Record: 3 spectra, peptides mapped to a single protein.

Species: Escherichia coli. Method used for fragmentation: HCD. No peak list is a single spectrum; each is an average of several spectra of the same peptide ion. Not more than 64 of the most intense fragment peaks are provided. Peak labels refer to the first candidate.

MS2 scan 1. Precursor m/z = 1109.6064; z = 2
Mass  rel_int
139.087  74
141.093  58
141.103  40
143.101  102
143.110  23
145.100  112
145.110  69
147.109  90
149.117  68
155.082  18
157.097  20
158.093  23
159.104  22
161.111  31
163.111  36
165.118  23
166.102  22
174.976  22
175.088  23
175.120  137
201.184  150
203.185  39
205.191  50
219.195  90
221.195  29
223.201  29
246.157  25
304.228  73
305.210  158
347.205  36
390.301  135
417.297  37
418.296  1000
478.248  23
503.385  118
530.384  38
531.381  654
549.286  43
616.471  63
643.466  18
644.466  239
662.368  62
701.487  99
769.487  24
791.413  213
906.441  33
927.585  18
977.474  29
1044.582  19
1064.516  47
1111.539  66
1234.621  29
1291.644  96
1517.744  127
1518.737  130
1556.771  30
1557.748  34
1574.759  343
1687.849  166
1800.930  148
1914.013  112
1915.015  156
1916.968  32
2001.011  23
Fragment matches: 175.120 (y1 +R); 246.157 (y2 +A); 347.205 (y3 +T); 478.248 (y4 +M); 549.286 (y5 +A); 662.368 (y6 +I); 791.413 (y7 +E); 906.441 (y8 +D); 977.474 (y9 +A); 1064.516 (y10 +S); 1234.621 (y12 +GL); 1291.644 (y13 +G); 1517.744 (y15 +PE); 1574.759 (y16 +G); 1687.849 (y17 +I); 1800.930 (y18 +L); 418.296 (b1 +[iTRAQ8plex]-L); 531.381 (b2 +L); 644.466 (b3 +I); 701.487 (b4 +G); 927.585 (b6 +PE); 158.093 (y1-NH3); 1556.771 (y16-H2O); 1557.748 (y16-NH3); 390.301 (a1); 503.385 (a2); 616.471 (a3); 155.082 (int(GP)); 305.210 (cleaved tag); 1518.737 (y15 iso1)
Shortlist:
1. [iTRAQ8plex]-LLIGPEGGLSADEIAMTAR (0.99)

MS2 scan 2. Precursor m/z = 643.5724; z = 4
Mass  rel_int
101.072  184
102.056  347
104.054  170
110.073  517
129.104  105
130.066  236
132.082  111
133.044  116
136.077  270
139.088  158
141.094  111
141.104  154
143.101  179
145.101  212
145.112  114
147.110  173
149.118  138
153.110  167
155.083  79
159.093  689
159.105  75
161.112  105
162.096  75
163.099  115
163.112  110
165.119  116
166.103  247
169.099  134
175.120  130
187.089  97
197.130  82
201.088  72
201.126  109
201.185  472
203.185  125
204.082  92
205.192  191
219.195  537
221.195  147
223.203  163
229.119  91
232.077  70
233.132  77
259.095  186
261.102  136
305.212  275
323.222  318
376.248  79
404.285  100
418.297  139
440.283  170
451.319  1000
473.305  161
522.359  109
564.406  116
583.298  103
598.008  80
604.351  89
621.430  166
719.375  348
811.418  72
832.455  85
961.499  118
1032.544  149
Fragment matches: 451.319 (y1 +K[iTRAQ8plex]); 564.406 (y2 +L); 621.430 (y3 +G); 473.305 (b2 +[iTRAQ8plex]-PA); 604.351 (b3 +M); 719.375 (b4 +D); 832.455 (b5 +L); 961.499 (b6 +E); 1032.544 (b7 +A); 101.072 (Q immonium); 102.056 (E immonium); 104.054 (M immonium); 133.044 (C(cam) immonium); 159.093 (W immonium); 305.212 (cleaved tag)
Shortlist:
1. [iTRAQ8plex]-PAMDLEAWC[Carbamidomethyl]AEQDEGLK[iTRAQ8plex] (0.99)

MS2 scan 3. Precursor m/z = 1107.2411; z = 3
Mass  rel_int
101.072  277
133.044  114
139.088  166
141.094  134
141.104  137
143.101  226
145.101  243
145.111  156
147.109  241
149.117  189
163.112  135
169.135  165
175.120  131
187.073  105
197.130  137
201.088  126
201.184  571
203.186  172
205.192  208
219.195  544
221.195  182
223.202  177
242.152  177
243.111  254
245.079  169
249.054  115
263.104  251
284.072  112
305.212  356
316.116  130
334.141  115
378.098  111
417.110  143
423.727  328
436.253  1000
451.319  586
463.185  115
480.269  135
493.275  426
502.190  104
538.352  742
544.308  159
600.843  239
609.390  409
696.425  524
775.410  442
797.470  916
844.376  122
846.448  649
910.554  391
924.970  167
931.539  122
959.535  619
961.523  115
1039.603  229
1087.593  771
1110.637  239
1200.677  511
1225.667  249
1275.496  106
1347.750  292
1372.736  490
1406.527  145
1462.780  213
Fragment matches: 451.319 (y1 +K[iTRAQ8plex]); 538.352 (y2 +S); 609.390 (y3 +A); 696.425 (y4 +S); 797.470 (y5 +T); 910.554 (y6 +I); 1039.603 (y7 +E); 1110.637 (y8 +A); 1225.667 (y9 +D); 1372.736 (y10 +F); 436.253 (b1 +[iTRAQ8plex]-M); 493.275 (b2 +G); 775.410 (b5 +PGQ); 846.448 (b6 +A); 959.535 (b7 +L); 1087.593 (b8 +Q); 1200.677 (b9 +L); 1347.750 (b10 +F); 1462.780 (b11 +D); 931.539 (a7); 187.073 (int(DA)); 201.088 (int(AE)); 242.152 (int(LQ)); 243.111 (int(NQ)); 263.104 (int(FD)); 316.116 (int(DAE)); 334.141 (int(FDA)); 463.185 (int(FDAE)); 101.072 (Q immonium); 305.212 (cleaved tag)
Shortlist:
1. [iTRAQ8plex]-MGPGQALQLFDGSNQVFDAEITSASK[iTRAQ8plex] (0.99)

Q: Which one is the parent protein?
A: Ribosomal RNA small subunit methyltransferase E (rsmE, P0AGL7).

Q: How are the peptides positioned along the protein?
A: MGPGQALQLFDGSNQVFDAEITSASK (34-59), PAMDLEAWCAEQDEGLK (152-168), LLIGPEGGLSADEIAMTAR (191-209).

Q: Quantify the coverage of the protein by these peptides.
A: 26% of the protein: 62 of 243 residues.